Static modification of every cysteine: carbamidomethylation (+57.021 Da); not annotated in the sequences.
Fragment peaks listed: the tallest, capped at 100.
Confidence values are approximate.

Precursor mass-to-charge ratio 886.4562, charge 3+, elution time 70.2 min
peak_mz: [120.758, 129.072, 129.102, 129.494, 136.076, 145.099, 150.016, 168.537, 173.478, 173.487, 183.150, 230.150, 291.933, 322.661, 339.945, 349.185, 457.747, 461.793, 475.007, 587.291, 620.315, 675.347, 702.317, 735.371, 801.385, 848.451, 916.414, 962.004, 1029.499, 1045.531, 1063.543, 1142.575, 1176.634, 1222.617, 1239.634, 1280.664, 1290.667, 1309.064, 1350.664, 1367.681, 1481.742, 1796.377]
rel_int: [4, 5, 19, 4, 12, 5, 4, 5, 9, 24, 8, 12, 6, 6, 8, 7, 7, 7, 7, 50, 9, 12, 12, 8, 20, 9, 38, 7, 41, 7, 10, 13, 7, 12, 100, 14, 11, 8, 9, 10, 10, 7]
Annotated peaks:
- y3, 349.19
- y5, 587.29
- y6, 702.32
- y7, 801.39
- y8, 916.41
- y9, 1029.50
- y10, 1142.58
- y11, 1239.63
- y11(2+), 620.32
- y12, 1367.68
- y13, 1481.74
- y17(2+), 962.00
- b2, 230.15
- b6, 735.37
- b7, 848.45
- b9, 1063.54
- b10, 1176.63
- b11, 1290.67
- y11-NH3, 1222.62
- y12-NH3, 1350.66
- y12-H2O(2+), 675.35
- b9-H2O, 1045.53
- immonium Y, 136.08
Top hit: TKYNLDLTNLNQPLLDVDHTSSR (prob. 99%)
Elemental formula: C114H185N33O40
Theoretical neutral mass: 2656.3457 Da
Mass error: +0.4 ppm
Intensity explained: 73%
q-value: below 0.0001
Protein's organism: Homo sapiens
Order not fixed by the main ion series: T1-K2, Y3-D6, T8-N9, H19-T20, S21-R23

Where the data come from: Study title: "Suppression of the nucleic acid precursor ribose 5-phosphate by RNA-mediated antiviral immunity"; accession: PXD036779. Sample: Homo sapiens. Recorded for this sample: strain: HEK293 (PKR suppressed); material: cells; time: 48 h after transfection; extract: GFP-Trap pull-down, tryptic digest. enzyme=trypsin. Spectra from Orbitrap Fusion.